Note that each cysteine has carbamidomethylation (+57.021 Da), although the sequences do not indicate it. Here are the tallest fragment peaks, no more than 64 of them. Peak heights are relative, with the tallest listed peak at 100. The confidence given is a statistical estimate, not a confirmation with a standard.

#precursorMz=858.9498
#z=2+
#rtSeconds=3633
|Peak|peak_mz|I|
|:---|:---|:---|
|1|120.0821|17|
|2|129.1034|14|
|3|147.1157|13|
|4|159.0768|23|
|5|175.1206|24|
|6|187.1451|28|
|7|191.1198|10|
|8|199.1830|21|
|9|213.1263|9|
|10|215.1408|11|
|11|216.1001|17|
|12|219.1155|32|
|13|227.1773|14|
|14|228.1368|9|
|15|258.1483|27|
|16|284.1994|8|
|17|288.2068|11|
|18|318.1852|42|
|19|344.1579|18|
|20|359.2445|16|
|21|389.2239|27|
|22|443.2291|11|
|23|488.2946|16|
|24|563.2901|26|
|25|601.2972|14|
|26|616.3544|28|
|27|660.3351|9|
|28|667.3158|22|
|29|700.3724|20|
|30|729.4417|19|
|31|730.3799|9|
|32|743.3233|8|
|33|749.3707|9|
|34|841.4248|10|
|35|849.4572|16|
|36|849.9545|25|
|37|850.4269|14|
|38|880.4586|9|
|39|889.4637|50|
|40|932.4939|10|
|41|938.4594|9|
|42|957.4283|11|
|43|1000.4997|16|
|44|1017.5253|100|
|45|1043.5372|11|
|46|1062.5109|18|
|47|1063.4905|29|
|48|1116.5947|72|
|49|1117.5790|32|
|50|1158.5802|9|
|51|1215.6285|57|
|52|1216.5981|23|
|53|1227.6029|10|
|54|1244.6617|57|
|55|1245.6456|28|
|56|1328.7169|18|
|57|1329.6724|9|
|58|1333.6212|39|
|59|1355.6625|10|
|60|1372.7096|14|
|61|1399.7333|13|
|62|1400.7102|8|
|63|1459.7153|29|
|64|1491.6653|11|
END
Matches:
1. SAVSQQVQCIQEALR [near certain]
PTMs: only the fixed ones
Elemental formula: C70H121N23O25S
Calculated mass: 1715.8625 Da
Matched intensity: 45%
Neutral mass: 1715.885 Da
Specificity: one end was not made by the enzyme
Order not shown by the fragments: S1-A2
Annotated peaks:
1017.53,y8
1116.59,y9
1244.66,y10
889.46,y7
616.35,y5
258.15,b3
849.95,p-H2O²⁺
175.12,y1
159.08,b2
700.37,b7
729.44,y6
344.16,internal SQQ
488.29,y4
359.24,y3
1000.50,y8-NH3
850.43,p-NH3²⁺
601.30,b6
1372.71,y11
443.23,internal VSQQ
288.21,y2
1355.66,y11-NH3
1227.60,y10-NH3
730.38,y12²⁺

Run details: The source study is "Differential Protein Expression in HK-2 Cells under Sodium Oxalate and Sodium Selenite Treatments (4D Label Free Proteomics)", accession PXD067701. The origin of the sample is Homo sapiens. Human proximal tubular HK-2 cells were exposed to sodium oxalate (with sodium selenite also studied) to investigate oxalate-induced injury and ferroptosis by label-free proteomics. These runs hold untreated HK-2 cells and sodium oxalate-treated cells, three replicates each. The sample: strain: HK-2; material: cells. The peptides come from proteins digested with trypsin. Which instrument and fragmentation? Q Exactive and HCD.